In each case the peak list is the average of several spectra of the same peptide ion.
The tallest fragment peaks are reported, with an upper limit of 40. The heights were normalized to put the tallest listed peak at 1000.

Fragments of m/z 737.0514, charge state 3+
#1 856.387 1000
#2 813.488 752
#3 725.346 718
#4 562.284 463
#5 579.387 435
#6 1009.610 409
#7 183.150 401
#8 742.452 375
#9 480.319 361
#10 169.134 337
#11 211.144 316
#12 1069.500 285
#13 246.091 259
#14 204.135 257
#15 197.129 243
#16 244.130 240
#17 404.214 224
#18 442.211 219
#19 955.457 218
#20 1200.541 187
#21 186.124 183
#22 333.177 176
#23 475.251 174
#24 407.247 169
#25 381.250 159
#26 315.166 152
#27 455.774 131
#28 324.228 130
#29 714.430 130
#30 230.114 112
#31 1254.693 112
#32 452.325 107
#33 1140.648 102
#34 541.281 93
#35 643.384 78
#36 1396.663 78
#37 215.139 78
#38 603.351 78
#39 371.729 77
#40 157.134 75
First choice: PILGVVYAPVMNVMYSAAEGK - 99%
Elemental formula: C101H161N23O28S2
Matched intensity: 90%
Protein: 3'(2'),5'-bisphosphate nucleotidase CysQ (cysQ, P22255)
Ions assigned:
y8 856.387
b8 813.488
y7 725.346
y6 562.284
b6 579.387
b10 1009.610
a2 183.150
b7 742.452
b5 480.319
internal-PV-28 169.134
b2 211.144
y10 1069.500
internal-MN 246.091
y2 204.135
internal-PV 197.129
y4 404.214
internal-PVMN 442.211
y9 955.457
y11 1200.541
y2-18 186.124
y3 333.177
y5 475.251
b4 381.250
y3-18 315.166
b3 324.228
internal-SAA 230.114
b12 1254.693
a5 452.325
b11 1140.648
internal-PVMNV 541.281
y13 1396.663

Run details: Derived from Escherichia coli. Ions fragmented via HCD.